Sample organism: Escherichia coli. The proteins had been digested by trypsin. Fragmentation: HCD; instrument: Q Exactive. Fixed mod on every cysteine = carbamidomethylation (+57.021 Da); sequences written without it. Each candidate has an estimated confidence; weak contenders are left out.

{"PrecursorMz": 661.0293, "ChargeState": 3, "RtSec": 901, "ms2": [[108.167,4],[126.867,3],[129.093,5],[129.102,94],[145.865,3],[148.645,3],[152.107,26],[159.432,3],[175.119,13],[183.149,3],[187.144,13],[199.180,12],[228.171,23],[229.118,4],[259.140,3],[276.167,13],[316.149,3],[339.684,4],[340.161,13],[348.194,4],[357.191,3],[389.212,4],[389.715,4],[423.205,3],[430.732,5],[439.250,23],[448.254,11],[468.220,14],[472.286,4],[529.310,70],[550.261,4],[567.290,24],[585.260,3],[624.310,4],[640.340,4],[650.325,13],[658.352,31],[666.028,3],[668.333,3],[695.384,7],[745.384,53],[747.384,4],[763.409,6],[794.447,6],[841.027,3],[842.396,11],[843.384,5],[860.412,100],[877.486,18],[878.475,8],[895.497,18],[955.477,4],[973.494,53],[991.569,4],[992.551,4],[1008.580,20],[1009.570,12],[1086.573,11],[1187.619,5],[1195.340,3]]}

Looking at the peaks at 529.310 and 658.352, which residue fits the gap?
The separation is 129.042, consistent with glutamate (E) at residue mass 129.043.

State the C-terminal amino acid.
Residue: arginine (R).

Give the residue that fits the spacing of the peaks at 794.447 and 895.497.
The gap comes to 101.050. The residue that fits is threonine (T), residue mass 101.048.

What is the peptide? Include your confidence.
VKPNQQVTIIDSEGK(cr)TR
Confidence in the match: 0.98

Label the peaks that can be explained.
175.119 y1, 228.171 b2, 229.118 int(ID), 259.140 y2-NH3, 276.167 y2, 316.149 int(IDS), 339.684 b6-NH3(2+), 340.161 int(PNQ), 348.194 b6(2+), 389.212 b7-NH3(2+), 439.250 b8-H2O(2+), 448.254 b8(2+), 468.220 int(PNQQ), 472.286 y3, 529.310 y4, 567.290 int(PNQQV), 640.340 y5-H2O, 658.352 y5, 668.333 int(PNQQVT), 695.384 b6, 745.384 y6, 794.447 b7, 842.396 y7-H2O, 843.384 y7-NH3, 860.412 y7, 877.486 b8-H2O, 878.475 b8-NH3, 895.497 b8, 955.477 y8-H2O, 973.494 y8, 991.569 b9-NH3, 1008.580 b9, 1086.573 y9, 1187.619 y10

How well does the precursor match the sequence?
The m/z should be 661.0286 in theory, so the error is +1.0 ppm.

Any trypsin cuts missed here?
Count: 0.

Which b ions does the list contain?
b2, b6, b7, b8 and b9.